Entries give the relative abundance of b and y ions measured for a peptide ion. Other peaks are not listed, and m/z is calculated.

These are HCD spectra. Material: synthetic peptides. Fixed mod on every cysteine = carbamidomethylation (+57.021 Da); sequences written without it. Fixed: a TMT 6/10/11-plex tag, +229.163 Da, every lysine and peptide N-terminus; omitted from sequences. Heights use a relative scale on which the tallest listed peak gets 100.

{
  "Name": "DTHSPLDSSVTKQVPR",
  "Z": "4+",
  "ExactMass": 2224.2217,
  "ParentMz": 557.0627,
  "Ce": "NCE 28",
  "mass": [175.12, 272.17, 292.16, 335.67, 345.20, 371.24, 384.20, 428.78, 440.74, 446.24, 479.31, 498.25, 519.31, 528.84, 548.32, 572.36, 583.30, 615.87, 670.34, 673.39, 684.38, 729.93, 778.45, 821.97, 957.60, 1345.76],
  "relInt": [6, 7, 39, 38, 20, 2, 9, 2, 4, 20, 10, 8, 21, 8, 9, 14, 27, 69, 30, 100, 4, 55, 79, 12, 3, 1],
  "ion": ["y1", "y2", "b3++", "b4++", "b1", "y3", "b5++", "y5++", "b6++", "b2", "y6++", "b7++", "y12+++", "y7++", "y13+++", "y8++", "b3", "y9++", "b4", "y10++", "b15+++", "y11++", "y12++", "y13++", "y6", "y10"]
}

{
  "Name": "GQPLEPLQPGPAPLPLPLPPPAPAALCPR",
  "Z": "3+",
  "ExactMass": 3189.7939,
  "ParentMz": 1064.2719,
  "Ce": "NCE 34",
  "mass": [392.71, 415.25, 476.76, 525.28, 573.81, 616.32, 625.39, 754.43, 783.94, 784.41, 851.48, 855.45, 889.01, 952.50, 964.57, 1049.56, 1050.10, 1092.63, 1146.61, 1246.70, 1356.75, 1414.79, 1566.88, 1624.93, 1777.02],
  "relInt": [9, 26, 6, 54, 95, 4, 14, 83, 5, 20, 5, 4, 6, 25, 23, 22, 13, 100, 96, 11, 77, 19, 34, 8, 5],
  "ion": ["y7++", "b2", "y9++", "y10++", "y11++", "y5", "b4", "b5", "y15++", "y7", "b6", "y8", "y17++", "y9", "b7", "y10", "y21++", "b8", "y11", "b10", "y13", "b12", "y15", "b14", "y17"]
}

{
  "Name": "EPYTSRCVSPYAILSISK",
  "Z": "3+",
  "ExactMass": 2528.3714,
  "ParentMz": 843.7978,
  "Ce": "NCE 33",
  "mass": [359.21, 376.28, 463.31, 482.26, 576.39, 611.81, 655.32, 663.42, 776.51, 785.38, 807.41, 820.90, 877.44, 889.59, 933.98, 960.63, 977.50, 1086.09, 1220.75],
  "relInt": [100, 34, 73, 14, 33, 10, 18, 86, 61, 28, 10, 72, 72, 19, 43, 8, 22, 57, 9],
  "ion": ["b1", "y1", "y2", "b6++", "y3", "b8++", "b9++", "y4", "y5", "b11++", "b5", "b12++", "b13++", "y6", "b14++", "y7", "b15++", "y17++", "y9"]
}

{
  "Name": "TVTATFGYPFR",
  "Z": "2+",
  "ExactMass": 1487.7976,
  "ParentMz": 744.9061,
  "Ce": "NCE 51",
  "mass": [175.12, 320.17, 322.19, 331.22, 419.24, 430.29, 531.33, 582.30, 602.37, 639.32, 703.42, 786.39, 850.49, 907.51, 958.48],
  "relInt": [93, 4, 5, 100, 19, 56, 72, 3, 51, 7, 34, 5, 3, 5, 3],
  "ion": ["y1", "y5++", "y2", "b1", "y3", "b2", "b3", "y4", "b4", "y5", "b5", "y6", "b6", "b7", "y8"]
}

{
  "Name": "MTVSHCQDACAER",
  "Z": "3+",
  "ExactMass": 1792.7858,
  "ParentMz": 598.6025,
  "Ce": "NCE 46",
  "mass": [175.12, 304.16, 361.21, 375.20, 393.21, 462.26, 473.23, 535.23, 537.26, 561.33, 594.77, 606.27, 648.36, 721.29, 785.42, 849.35, 1009.38, 1146.44],
  "relInt": [63, 8, 51, 14, 8, 100, 6, 13, 2, 69, 11, 59, 98, 21, 6, 14, 19, 2],
  "ion": ["y1", "y2", "b1", "y3", "b5++", "b2", "b6++", "y4", "b7++", "b3", "b8++", "y5", "b4", "y6", "b5", "y7", "y8", "y9"]
}

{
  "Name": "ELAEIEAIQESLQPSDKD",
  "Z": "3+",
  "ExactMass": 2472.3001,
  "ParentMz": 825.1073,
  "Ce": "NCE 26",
  "mass": [395.71, 491.30, 606.33, 672.38, 693.36, 785.46, 790.41, 914.50, 918.47, 985.54, 1031.56, 1098.62, 1118.59, 1226.68, 1247.63],
  "relInt": [15, 6, 2, 5, 4, 7, 100, 10, 13, 26, 4, 28, 4, 5, 4],
  "ion": ["y5++", "y2", "y3", "b4", "y4", "b5", "y5", "b6", "y6", "b7", "y7", "b8", "y8", "b9", "y9"]
}

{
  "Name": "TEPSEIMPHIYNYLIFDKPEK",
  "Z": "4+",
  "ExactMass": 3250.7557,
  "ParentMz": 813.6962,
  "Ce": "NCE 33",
  "mass": [331.22, 376.28, 460.26, 480.32, 537.83, 602.37, 611.37, 626.32, 644.35, 667.91, 682.86, 713.41, 724.45, 745.76, 764.39, 773.39, 789.44, 805.98, 821.41, 827.13, 863.00, 884.14, 886.47, 902.94, 931.51, 944.53, 959.48, 959.63, 1001.08, 1016.03, 1017.51, 1069.61, 1074.66, 1118.13, 1147.07, 1183.65, 1221.72, 1251.62, 1334.81],
  "relInt": [4, 13, 13, 80, 9, 22, 24, 96, 2, 29, 33, 13, 29, 78, 18, 51, 9, 29, 16, 4, 40, 4, 49, 16, 4, 100, 9, 7, 44, 7, 76, 11, 2, 27, 9, 2, 4, 2, 2],
  "ion": ["b1", "y1", "b2", "y4++", "y5++", "y3", "y6++", "b9++", "b4", "y7++", "b10++", "y13+++", "y8++", "y14+++", "b11++", "b5", "y15+++", "y9++", "b12++", "y16+++", "y10++", "b18+++", "b6", "b13++", "y19+++", "y11++", "b14++", "y4", "y12++", "b15++", "b7", "y13++", "y5", "y14++", "b17++", "y15++", "y6", "b9", "y7"]
}

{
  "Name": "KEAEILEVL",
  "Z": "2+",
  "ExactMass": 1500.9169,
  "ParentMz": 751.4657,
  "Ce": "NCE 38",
  "mass": [132.10, 231.17, 458.78, 515.32, 571.86, 587.43, 636.38, 685.92, 716.47, 787.51, 916.55, 1029.63, 1142.72, 1271.76],
  "relInt": [3, 6, 77, 66, 62, 3, 100, 9, 2, 2, 12, 7, 5, 6],
  "ion": ["y1", "y2", "b4++", "b5++", "b6++", "b1", "b7++", "b8++", "b2", "b3", "b4", "b5", "b6", "b7"]
}

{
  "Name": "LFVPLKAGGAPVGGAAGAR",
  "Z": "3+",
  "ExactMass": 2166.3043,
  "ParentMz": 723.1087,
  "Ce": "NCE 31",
  "mass": [175.12, 303.18, 343.25, 374.21, 378.21, 413.73, 490.32, 502.27, 559.29, 578.90, 589.39, 614.42, 642.93, 658.36, 671.44, 684.90, 706.96, 741.44, 755.42, 789.97, 799.53, 805.02, 826.45, 833.53, 839.50, 862.04, 883.47, 897.56, 913.04, 933.07, 940.50, 961.59, 997.10, 1011.53, 1578.93],
  "relInt": [20, 2, 31, 2, 2, 1, 28, 2, 7, 29, 43, 24, 10, 3, 14, 12, 58, 3, 32, 100, 3, 10, 7, 5, 23, 9, 7, 13, 53, 9, 20, 10, 15, 22, 3],
  "ion": ["y1", "y3", "b1", "y4", "y9++", "y10++", "b2", "y6", "y7", "b6++", "b3", "b7++", "b8++", "y8", "b9++", "y14++", "b10++", "y15++", "y9", "y16++", "b5", "b12++", "y10", "b13++", "y17++", "b14++", "y11", "b15++", "y18++", "b16++", "y12", "b17++", "b18++", "y13", "y16"]
}

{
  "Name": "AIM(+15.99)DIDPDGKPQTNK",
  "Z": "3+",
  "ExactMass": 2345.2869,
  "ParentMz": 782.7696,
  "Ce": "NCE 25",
  "mass": [615.88, 676.35, 721.92, 765.92, 816.48, 835.98, 904.46, 1116.54],
  "relInt": [48, 5, 100, 12, 10, 8, 38, 15],
  "ion": ["y7++", "b4", "y9++", "b10++", "y5", "y11++", "b6", "b8"]
}

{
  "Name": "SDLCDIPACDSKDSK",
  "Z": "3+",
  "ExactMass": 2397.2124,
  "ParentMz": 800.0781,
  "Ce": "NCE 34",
  "mass": [317.20, 376.28, 432.23, 463.31, 468.30, 511.82, 545.31, 569.33, 578.33, 649.34, 684.86, 705.34, 733.39, 789.93, 820.37, 910.95, 933.45, 968.46, 984.00, 1022.62, 1137.65, 1376.60, 1465.77],
  "relInt": [10, 12, 49, 54, 5, 72, 13, 3, 10, 6, 3, 10, 52, 26, 100, 2, 27, 9, 5, 6, 4, 4, 5],
  "ion": ["b1", "y1", "b2", "y2", "y4++", "y5++", "b3", "y6++", "y3", "y7++", "y8++", "b4", "y9++", "y10++", "b5", "b12++", "b6", "b13++", "y13++", "y5", "y6", "b10", "y9"]
}

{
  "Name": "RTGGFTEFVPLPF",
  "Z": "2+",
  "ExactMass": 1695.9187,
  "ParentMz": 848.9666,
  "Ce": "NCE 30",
  "mass": [263.14, 376.22, 386.27, 473.28, 489.76, 563.30, 572.34, 612.83, 661.36, 717.90, 719.41, 766.43, 849.48, 978.52, 1125.59, 1224.66, 1434.79],
  "relInt": [100, 2, 1, 9, 11, 24, 3, 51, 27, 40, 1, 2, 48, 7, 10, 32, 21],
  "ion": ["y2", "y3", "b1", "y4", "b7++", "b8++", "y5", "b9++", "b10++", "b11++", "y6", "b12++", "b6", "b7", "b8", "b9", "b11"]
}

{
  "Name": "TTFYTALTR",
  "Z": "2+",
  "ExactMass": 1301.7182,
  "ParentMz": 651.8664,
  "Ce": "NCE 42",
  "mass": [175.12, 276.17, 331.22, 389.25, 432.27, 460.29, 561.34, 579.33, 724.40, 742.40, 843.45, 871.47, 914.48, 972.51],
  "relInt": [100, 17, 39, 10, 61, 12, 21, 89, 9, 53, 32, 9, 9, 6],
  "ion": ["y1", "y2", "b1", "y3", "b2", "y4", "y5", "b3", "y6", "b4", "b5", "y7", "b6", "y8"]
}

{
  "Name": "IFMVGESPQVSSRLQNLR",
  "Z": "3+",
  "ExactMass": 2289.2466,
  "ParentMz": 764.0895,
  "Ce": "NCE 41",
  "mass": [175.12, 288.20, 343.25, 402.25, 490.32, 530.30, 536.81, 621.36, 643.39, 649.37, 692.89, 720.43, 777.45, 785.92, 835.45, 900.97, 906.50, 974.51, 993.53, 1058.57],
  "relInt": [100, 17, 98, 15, 94, 12, 10, 93, 25, 21, 46, 49, 55, 21, 13, 20, 45, 36, 34, 11],
  "ion": ["y1", "y2", "b1", "y3", "b2", "y4", "y9++", "b3", "y5", "y11++", "y12++", "b4", "b5", "y14++", "y15++", "y16++", "b6", "y17++", "b7", "b17++"]
}